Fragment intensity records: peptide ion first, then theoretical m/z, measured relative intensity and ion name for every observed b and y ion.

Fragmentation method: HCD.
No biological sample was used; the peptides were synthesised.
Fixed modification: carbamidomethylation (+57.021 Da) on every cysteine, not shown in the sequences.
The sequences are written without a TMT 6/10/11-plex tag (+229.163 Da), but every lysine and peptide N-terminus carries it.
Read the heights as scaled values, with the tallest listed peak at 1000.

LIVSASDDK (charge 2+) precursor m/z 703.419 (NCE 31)
343.254;820 b1
376.276;1000 y1
456.338;750 b2
491.303;410 y2
555.407;480 b3
606.330;100 y3
642.439;260 b4
693.362;220 y4
713.476;120 b5
764.399;220 y5
800.508;60 b6
851.431;660 y6
915.535;290 b7
950.499;630 y7
1030.562;450 b8
1063.583;520 y8

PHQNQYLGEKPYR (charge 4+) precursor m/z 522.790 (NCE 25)
175.119;75 y1
232.645;75 b2^2+
296.674;400 b3^2+
353.695;350 b4^2+
396.750;125 y4^2+
417.725;700 b5^2+
435.235;75 y3
461.271;50 y5^2+
464.282;500 b2
489.782;675 y6^2+
499.256;375 b6^2+
499.607;50 y10^3+
542.293;200 y11^3+
546.324;800 y7^2+
551.975;75 b10^3+
555.798;75 b7^2+
592.340;100 b3
627.856;1000 y8^2+
638.681;25 b12^3+
648.830;50 b9^2+
691.885;425 y9^2+
706.383;75 b4
748.907;525 y10^2+
812.936;75 y11^2+
834.442;25 b5

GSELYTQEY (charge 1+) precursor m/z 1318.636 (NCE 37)
182.081;20 y1
287.192;80 b1
374.224;140 b2
503.266;1000 b3
616.350;540 b4
779.414;230 b5
880.461;70 b6
1008.520;40 b7
1137.562;20 b8

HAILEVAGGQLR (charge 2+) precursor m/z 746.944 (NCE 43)
175.119;730 y1
288.203;90 y2
367.229;950 b1
438.266;1000 b2
446.776;100 b6^2+
473.283;60 y4
530.305;130 y5
551.350;540 b3
601.342;130 y6
664.434;270 b4
700.410;430 y7
793.477;490 b5
829.453;200 y8
892.545;140 b6
942.537;350 y9
963.582;50 b7
1055.621;260 y10
1126.658;450 y11

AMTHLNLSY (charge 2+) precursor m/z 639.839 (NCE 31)
182.081;10 y1
269.113;30 y2
335.681;300 b4^2+
392.223;180 b5^2+
432.248;30 b2
449.244;1000 b6^2+
505.786;220 b7^2+
533.295;110 b3
549.302;120 b8^2+
670.354;270 b4
783.438;100 b5
897.481;40 b6

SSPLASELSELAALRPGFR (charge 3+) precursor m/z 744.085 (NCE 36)
175.119;655 y1
316.685;55 y5^2+
317.202;345 b1
322.187;36 y2
373.227;55 y6^2+
404.234;545 b2
408.746;109 y7^2+
444.264;109 y8^2+
476.262;854 y4
500.806;673 y9^2+
565.327;55 y10^2+
608.844;109 y11^2+
614.371;473 b4
632.363;55 y5
665.385;509 y12^2+
685.408;655 b5
729.907;73 y13^2+
745.447;73 y6
772.440;382 b6
773.423;255 y14^2+
808.941;164 y15^2+
816.484;109 y7
865.483;91 y16^2+
877.996;455 b15^2+
887.521;182 y8
901.483;1000 b7
914.010;800 y17^2+
955.033;73 b17^2+
957.526;473 y18^2+
1000.605;146 y9
1014.567;545 b8
1028.568;563 b18^2+
1101.599;127 b9
1129.648;55 y10
1216.680;127 y11
1230.641;364 b10
1329.764;73 y12
1343.726;55 b11
1414.763;36 b12
1545.838;18 y14
1616.875;36 y15

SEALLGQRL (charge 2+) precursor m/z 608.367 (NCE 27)
288.203;50 y2
317.202;210 b1
446.245;370 b2
473.283;170 y4
517.282;170 b3
542.819;1000 b8^2+
586.367;320 y5
630.366;580 b4
699.451;160 y6
743.450;610 b5
770.488;380 y7
800.472;180 b6
899.531;180 y8
928.530;140 b7

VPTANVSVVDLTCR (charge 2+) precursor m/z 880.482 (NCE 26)
175.119;50 y1
329.239;1000 b1
335.150;10 y2
436.197;20 y3
527.339;20 b3
549.281;290 y4
598.376;20 b4
664.308;20 y5
712.419;30 b5
716.367;130 y13^2+
763.377;30 y6
811.488;40 b6
862.445;40 y7
898.520;10 b7
949.477;70 y8
997.588;20 b8
1048.546;20 y9
1096.656;20 b9
1162.589;30 y10
1211.683;110 b10
1233.626;20 y11
1324.767;10 b11
1334.673;20 y12
1431.726;640 y13
1585.846;10 b13

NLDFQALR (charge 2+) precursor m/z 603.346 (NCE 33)
175.119;590 y1
288.203;40 y2
344.213;200 b1
359.240;40 y3
457.297;110 b2
487.299;30 y4
572.324;1000 b3
634.367;840 y5
719.393;140 b4
749.394;90 y6
847.451;200 b5
862.478;70 y7
918.488;260 b6
1031.572;90 b7

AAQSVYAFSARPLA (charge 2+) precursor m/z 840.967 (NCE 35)
203.139;60 y2
300.192;320 y3
301.207;1000 b1
372.244;580 b2
500.303;450 b3
527.330;80 y5
587.335;470 b4
614.362;130 y6
686.403;590 b5
691.375;670 b11^2+
761.430;300 y7
796.443;160 b13^2+
849.467;370 b6
920.504;350 b7
995.531;300 y9
1067.572;160 b8
1094.599;140 y10
1154.604;80 b9
1181.631;370 y11
1225.641;80 b10
1309.690;260 y12
1380.727;300 y13
1381.743;160 b11

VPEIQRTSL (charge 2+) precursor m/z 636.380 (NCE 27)
219.134;30 y2
320.182;20 y3
329.239;1000 b1
472.264;40 y8^2+
476.283;10 y4
476.793;110 b6^2+
527.316;40 b7^2+
555.334;90 b3
570.832;60 b8^2+
604.341;10 y5
668.418;30 b4
717.425;60 y6
943.521;420 y8

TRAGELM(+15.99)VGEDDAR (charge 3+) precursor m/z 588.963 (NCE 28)
175.119;40 y1
246.156;1000 y2
361.183;70 y3
372.714;40 b5^2+
476.210;10 y4
502.773;30 b7^2+
552.308;30 b8^2+
645.340;10 b10^2+
662.274;20 y6
702.853;40 b11^2+
760.367;330 b12^2+
795.885;10 b13^2+

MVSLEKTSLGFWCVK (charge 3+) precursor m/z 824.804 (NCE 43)
361.211;1000 b1
376.276;890 y1
460.279;470 b2
475.344;360 y2
547.311;440 b3
573.852;130 b6^2+
624.375;150 b7^2+
635.375;430 y3
660.395;230 b4
667.891;240 b8^2+
724.433;110 b9^2+
752.944;300 b10^2+
789.438;280 b5
821.454;230 y4
826.478;120 b11^2+
842.486;30 y10^2+
919.518;30 b12^2+
968.523;50 y5
1007.066;30 y13^2+
1025.544;170 y6
1056.600;20 y14^2+
1138.628;50 y7
1146.696;40 b6
1225.660;50 y8
1326.708;40 y9
1334.775;20 b8
1504.881;20 b10